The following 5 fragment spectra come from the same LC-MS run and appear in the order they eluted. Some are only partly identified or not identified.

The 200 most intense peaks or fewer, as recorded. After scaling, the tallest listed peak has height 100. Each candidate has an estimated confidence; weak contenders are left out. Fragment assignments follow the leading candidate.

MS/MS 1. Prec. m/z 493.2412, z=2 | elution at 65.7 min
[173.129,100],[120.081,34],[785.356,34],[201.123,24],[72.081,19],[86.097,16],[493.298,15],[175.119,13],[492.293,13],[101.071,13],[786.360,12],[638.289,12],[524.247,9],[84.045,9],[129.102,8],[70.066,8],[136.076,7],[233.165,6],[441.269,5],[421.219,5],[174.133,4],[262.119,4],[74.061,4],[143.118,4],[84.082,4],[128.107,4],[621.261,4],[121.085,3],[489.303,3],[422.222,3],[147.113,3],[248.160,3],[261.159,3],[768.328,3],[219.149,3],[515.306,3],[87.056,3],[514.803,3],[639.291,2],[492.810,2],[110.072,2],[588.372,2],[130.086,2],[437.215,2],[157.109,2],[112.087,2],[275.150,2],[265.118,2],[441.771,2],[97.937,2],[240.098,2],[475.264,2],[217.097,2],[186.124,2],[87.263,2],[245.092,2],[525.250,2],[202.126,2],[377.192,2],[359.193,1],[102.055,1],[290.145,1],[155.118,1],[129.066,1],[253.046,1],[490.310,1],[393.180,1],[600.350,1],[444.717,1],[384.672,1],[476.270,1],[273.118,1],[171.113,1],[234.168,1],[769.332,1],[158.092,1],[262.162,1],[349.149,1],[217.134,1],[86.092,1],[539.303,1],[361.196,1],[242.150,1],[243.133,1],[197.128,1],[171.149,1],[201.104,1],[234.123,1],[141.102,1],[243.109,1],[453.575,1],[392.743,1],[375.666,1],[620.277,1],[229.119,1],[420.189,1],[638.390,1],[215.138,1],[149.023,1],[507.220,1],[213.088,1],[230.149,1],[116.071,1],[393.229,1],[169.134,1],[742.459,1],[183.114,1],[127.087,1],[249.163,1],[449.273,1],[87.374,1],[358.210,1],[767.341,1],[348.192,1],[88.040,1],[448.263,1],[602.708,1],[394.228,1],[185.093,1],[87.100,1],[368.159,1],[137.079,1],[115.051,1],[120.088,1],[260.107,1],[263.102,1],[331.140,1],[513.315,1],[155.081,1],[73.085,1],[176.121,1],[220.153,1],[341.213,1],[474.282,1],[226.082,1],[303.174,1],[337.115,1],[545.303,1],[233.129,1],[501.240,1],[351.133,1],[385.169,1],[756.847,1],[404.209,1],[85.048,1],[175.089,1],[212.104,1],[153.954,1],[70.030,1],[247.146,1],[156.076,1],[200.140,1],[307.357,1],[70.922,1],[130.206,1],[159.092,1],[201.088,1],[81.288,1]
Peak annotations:
* 175.119 = y1 +R
* 290.145 = y2 +D
* 437.215 = y3 +F
* 524.247 = y4 +S
* 638.289 = y5 +N
* 785.356 = y6 +F
* 393.180 = y6++
* 201.123 = b2 +TV
* 348.192 = b3 +F
* 157.109 = y1-H2O
* 158.092 = y1-NH3
* 273.118 = y2-NH3
* 420.189 = y3-NH3
* 507.220 = y4-NH3
* 620.277 = y5-H2O
* 621.261 = y5-NH3
* 767.341 = y6-H2O
* 768.328 = y6-NH3
* 384.672 = y6-NH3++
* 183.114 = b2-H2O
* 74.061 = a1
* 173.129 = a2
* 219.149 = internal VF-CO
* 234.123 = internal FN-CO
* 247.146 = internal VF
* 262.119 = internal FN
* 263.102 = internal FD
* 331.140 = internal FNS-H2O
* 349.149 = internal FNS
* 72.081 = imm(V)
* 87.056 = imm(N)
* 88.040 = imm(D)
* 112.087 = imm(R-NH3)
* 120.081 = imm(F)
* 73.085 = imm(V) isotope
* 121.085 = imm(F) isotope
* 174.133 = a2 isotope
* 176.121 = y1 isotope
* 202.126 = b2 isotope
* 220.153 = internal VF-CO isotope
* 525.250 = y4 isotope
* 639.291 = y5 isotope
* 769.332 = y6-NH3 isotope
* 786.360 = y6 isotope
Hits:
1. TVFNSFDR (99%)
Share of listed intensity explained: 59%
Bonds covered: 6 of 7
Termini: one end was not made by the enzyme

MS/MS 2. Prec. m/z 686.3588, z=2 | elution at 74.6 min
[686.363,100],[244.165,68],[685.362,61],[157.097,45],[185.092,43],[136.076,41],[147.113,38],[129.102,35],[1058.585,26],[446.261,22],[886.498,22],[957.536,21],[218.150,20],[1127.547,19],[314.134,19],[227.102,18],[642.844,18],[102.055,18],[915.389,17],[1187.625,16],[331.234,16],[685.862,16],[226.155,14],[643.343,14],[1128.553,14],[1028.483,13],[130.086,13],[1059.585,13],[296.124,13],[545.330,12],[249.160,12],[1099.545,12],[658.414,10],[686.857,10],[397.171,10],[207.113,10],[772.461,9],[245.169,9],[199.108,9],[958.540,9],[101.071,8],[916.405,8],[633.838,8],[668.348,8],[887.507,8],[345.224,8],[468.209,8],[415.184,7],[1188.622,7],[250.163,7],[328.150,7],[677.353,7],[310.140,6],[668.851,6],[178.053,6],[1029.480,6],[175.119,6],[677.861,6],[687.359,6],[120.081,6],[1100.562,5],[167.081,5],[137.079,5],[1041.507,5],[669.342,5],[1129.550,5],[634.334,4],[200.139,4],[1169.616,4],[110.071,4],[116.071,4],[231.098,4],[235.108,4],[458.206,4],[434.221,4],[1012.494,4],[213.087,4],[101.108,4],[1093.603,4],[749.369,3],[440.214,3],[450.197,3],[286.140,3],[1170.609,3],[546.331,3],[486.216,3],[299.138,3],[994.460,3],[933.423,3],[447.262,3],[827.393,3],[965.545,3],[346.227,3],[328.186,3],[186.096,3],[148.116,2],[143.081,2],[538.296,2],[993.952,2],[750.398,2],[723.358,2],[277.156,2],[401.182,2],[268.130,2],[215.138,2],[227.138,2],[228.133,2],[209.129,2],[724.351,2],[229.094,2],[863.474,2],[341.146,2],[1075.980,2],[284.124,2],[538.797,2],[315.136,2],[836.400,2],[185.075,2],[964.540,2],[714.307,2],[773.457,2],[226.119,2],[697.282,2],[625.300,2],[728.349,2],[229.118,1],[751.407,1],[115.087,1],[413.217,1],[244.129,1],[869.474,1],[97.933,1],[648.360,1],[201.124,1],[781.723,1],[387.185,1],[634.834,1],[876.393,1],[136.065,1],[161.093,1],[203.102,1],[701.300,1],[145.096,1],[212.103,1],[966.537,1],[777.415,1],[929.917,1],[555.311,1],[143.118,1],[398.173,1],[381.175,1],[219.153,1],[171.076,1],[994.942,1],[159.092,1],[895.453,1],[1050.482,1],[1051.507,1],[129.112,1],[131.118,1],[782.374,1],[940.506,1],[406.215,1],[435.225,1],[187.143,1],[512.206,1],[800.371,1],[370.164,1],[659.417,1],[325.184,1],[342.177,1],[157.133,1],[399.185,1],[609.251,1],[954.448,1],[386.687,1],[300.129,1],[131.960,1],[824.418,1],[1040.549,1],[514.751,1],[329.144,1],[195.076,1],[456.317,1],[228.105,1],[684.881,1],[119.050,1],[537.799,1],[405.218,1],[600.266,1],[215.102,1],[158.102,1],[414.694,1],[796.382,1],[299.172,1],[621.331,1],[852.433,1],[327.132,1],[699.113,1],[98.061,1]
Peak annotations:
* 147.113 = y1 +K
* 244.165 = y2 +P
* 456.317 = y4 +LV
* 621.331 = y10++
* 401.182 = b3 +ERD
* 701.300 = b5 +WN
* 800.371 = b6 +V
* 915.389 = b7 +D
* 458.206 = b7++
* 1028.483 = b8 +L
* 514.751 = b8++
* 1127.547 = b9 +V
* 129.102 = y1-H2O
* 130.086 = y1-NH3
* 226.155 = y2-H2O
* 227.138 = y2-NH3
* 102.055 = a1
* 677.353 = precursor-NH3++
* 685.862 = precursor++
* 328.186 = internal VDL
* 329.144 = internal NVD
* 101.108 = imm(K)
* 129.112 = imm(R)
* 159.092 = imm(W)
* 148.116 = y1 isotope
* 245.169 = y2 isotope
* 677.861 = precursor-NH3++ isotope
* 686.363 = precursor++ isotope
* 1029.480 = b8 isotope
* 1128.553 = b9 isotope
* 1129.550 = b9 2nd isotope
Hits:
1. ERDWNVDLVPK via the M+1 peak (95%)
Share of listed intensity explained: 32%
Bonds covered: 8 of 10
Protein: Rab GDP dissociation inhibitor (NEMVEDRAFT_v1g163393, A7RW44)

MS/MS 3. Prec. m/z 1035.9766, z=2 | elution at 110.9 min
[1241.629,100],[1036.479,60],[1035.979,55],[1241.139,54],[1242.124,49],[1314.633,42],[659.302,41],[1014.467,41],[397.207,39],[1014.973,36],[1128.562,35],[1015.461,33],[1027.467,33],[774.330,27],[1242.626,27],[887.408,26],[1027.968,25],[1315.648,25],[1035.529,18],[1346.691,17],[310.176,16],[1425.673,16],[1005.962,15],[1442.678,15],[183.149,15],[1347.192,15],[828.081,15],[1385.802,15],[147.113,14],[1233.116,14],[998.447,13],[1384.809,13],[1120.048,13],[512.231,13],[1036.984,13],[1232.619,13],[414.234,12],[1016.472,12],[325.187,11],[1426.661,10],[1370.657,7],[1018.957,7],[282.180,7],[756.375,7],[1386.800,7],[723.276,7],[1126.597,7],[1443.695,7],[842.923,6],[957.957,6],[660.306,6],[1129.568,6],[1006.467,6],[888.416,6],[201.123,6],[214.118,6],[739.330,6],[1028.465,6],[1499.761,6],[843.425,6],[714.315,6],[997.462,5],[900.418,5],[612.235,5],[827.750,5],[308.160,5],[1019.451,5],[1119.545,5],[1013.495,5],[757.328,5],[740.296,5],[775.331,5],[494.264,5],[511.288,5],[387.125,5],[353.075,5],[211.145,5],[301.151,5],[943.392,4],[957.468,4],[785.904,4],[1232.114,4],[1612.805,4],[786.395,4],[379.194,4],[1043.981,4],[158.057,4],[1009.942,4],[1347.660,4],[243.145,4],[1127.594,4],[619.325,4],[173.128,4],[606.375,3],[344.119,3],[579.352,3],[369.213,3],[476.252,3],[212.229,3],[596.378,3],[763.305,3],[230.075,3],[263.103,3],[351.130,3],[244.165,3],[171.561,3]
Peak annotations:
* 147.113 = y1 +K
* 310.176 = y2 +Y
* 397.207 = y3 +S
* 512.231 = y4 +D
* 659.302 = y5 +F
* 774.330 = y6 +D
* 887.408 = y7 +L
* 1128.562 = y9 +LQ
* 1314.633 = y10 +W
* 1442.678 = y11 +Q
* 785.904 = y12++ +K
* 842.923 = y13++ +N
* 900.418 = y14++ +D
* 957.468 = y15++ +N
* 158.057 = b1 +[+43.0058]-N
* 387.125 = b3 +ND
* 757.328 = b6 +NKQ
* 943.392 = b7 +W
* 379.194 = y3-H2O
* 997.462 = y8-H2O
* 998.447 = y8-NH3
* 1425.673 = y11-NH3
* 612.235 = b5-NH3
* 740.296 = b6-NH3
* 1027.467 = precursor-NH3++
* 1035.979 = precursor++
* 230.075 = internal ND
* 243.145 = internal NK
* 263.103 = internal DF
* 344.119 = internal NDN
* 660.306 = y5 isotope
* 775.331 = y6 isotope
* 843.425 = y13++ isotope
* 888.416 = y7 isotope
* 1027.968 = precursor-NH3++ isotope
* 1028.465 = precursor-NH3++ 2nd isotope
* 1036.479 = precursor++ isotope
* 1036.984 = precursor++ 2nd isotope
* 1129.568 = y9 isotope
Hits:
1. [+43.0058]-NNDNKQWLQLDFDSYK (90%)
Share of listed intensity explained: 43%
Bonds covered: 14 of 15
Protein: Uncharacterized protein (NEMVEDRAFT_v1g247592, A7SV43)

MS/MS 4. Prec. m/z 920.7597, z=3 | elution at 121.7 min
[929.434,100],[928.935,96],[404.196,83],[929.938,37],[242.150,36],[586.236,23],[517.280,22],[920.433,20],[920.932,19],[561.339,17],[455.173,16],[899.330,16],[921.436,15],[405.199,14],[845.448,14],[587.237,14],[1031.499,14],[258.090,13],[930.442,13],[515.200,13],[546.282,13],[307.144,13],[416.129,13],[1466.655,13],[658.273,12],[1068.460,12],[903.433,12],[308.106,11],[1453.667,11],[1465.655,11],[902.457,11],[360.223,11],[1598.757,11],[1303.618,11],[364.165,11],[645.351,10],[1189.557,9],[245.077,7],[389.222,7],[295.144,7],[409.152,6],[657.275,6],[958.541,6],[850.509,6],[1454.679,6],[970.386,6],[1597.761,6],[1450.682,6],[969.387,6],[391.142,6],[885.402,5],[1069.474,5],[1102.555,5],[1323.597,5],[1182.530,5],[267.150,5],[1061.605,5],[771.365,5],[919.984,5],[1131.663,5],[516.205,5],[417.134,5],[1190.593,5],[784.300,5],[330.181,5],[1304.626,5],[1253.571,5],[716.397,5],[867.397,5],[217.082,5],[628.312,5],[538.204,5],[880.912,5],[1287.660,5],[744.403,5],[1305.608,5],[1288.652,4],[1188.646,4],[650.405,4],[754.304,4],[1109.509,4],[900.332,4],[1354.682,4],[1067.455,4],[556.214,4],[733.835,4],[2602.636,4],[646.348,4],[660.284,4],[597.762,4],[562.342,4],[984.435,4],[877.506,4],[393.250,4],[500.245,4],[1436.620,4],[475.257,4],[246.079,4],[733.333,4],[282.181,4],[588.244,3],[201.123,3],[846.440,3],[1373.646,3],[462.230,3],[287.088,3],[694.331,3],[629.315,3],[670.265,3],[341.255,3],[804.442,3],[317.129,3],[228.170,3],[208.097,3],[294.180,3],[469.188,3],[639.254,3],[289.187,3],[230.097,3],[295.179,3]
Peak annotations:
* 307.144 = y2 +C[+57.0215]K
* 404.196 = y3 +P
* 517.280 = y4 +L
* 744.403 = y6 +VQ
* 845.448 = y7 +T
* 958.541 = y8 +L
* 928.935 = y16++
* 295.144 = b2 +FF
* 455.173 = b3 +C[+57.0215]
* 628.312 = y5-NH3
* 885.402 = b7-H2O
* 267.150 = a2
* 391.142 = internal C[+57.0215]FT-H2O
* 409.152 = internal C[+57.0215]FT
* 469.188 = internal PPC[+57.0215]N
* 670.265 = internal PPC[+57.0215]NSN
* 405.199 = y3 isotope
* 629.315 = y5-NH3 isotope
* 929.434 = y16++ isotope
* 929.938 = y16++ 2nd isotope
* 930.442 = y16++ 3rd isotope
Hits:
1. FFC[+57.0215]FTSLPPC[+57.0215]NSNNDLTVQLPC[+57.0215]K via the M+1 peak (90%)
Share of listed intensity explained: 40%
Bonds covered: 9 of 22
Protein: FZ domain-containing protein (NEMVEDRAFT_v1g243916, A7SA89)

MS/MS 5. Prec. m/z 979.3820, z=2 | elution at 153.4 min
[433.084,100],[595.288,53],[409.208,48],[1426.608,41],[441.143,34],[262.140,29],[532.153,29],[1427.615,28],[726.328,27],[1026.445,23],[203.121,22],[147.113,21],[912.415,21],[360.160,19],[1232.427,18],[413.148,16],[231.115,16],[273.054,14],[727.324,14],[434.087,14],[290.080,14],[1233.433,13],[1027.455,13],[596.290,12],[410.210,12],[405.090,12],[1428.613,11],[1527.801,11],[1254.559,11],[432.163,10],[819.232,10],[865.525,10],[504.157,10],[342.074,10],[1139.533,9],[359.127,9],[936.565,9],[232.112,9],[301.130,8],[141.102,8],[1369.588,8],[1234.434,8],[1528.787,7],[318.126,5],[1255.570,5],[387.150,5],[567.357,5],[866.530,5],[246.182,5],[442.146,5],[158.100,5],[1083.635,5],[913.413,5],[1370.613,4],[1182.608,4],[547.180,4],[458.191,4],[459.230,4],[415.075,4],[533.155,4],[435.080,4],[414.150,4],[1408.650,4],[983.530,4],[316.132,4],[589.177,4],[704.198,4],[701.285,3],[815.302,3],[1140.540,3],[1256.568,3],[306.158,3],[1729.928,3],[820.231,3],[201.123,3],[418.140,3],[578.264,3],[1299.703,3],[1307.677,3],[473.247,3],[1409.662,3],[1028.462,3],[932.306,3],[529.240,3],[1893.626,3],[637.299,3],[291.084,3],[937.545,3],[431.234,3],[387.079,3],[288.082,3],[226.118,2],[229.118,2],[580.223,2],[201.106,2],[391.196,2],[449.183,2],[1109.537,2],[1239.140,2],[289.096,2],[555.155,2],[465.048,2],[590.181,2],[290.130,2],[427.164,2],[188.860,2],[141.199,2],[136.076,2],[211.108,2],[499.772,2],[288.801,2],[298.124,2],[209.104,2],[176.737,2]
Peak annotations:
* 147.113 = y1 +K
* 262.140 = y2 +D
* 409.208 = y3 +F
* 595.288 = y4 +W
* 726.328 = y5 +M
* 912.415 = y6 +W
* 1026.445 = y7 +N
* 1139.533 = y8 +I
* 1254.559 = y9 +D
* 1369.588 = y10 +D
* 1426.608 = y11 +G
* 273.054 = b2 +C[+39.9949]E
* 433.084 = b3 +C[+57.0215]
* 532.153 = b4 +V
* 589.177 = b5 +G
* 704.198 = b6 +D
* 819.232 = b7 +D
* 932.306 = b8 +I
* 1232.427 = b10 +NW
* 391.196 = y3-H2O
* 578.264 = y4-NH3
* 415.075 = b3-H2O
* 405.090 = a3
* 504.157 = a4
* 201.123 = internal DI-CO
* 229.118 = internal DI
* 288.082 = internal GDD
* 290.080 = internal EC[+57.0215]
* 290.130 = internal WM-CO
* 301.130 = internal NW
* 318.126 = internal WM
* 387.150 = internal VGDD
* 449.183 = internal WFD
* 458.191 = internal DDIN
* 529.240 = internal DINW
* 580.223 = internal MWFD
* 291.084 = internal EC[+57.0215] isotope
* 410.210 = y3 isotope
* 434.087 = b3 isotope
* 533.155 = b4 isotope
* 590.181 = b5 isotope
* 596.290 = y4 isotope
* 820.231 = b7 isotope
* 913.413 = y6 isotope
* 1027.455 = y7 isotope
* 1028.462 = y7 2nd isotope
* 1140.540 = y8 isotope
* 1233.433 = b10 isotope
* 1234.434 = b10 2nd isotope
* 1255.570 = y9 isotope
* 1256.568 = y9 2nd isotope
* 1427.615 = y11 isotope
* 1428.613 = y11 2nd isotope
Hits:
1. C[+39.9949]EC[+57.0215]VGDDINWMWFDK (75%)
2. none of these (25%)

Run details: Species of origin: Nematostella vectensis. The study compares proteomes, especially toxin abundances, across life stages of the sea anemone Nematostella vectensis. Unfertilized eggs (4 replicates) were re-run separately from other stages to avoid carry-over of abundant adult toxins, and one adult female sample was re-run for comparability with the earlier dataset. The digest was prepared with trypsin. Precursors were fragmented using HCD; instrument: Q Exactive.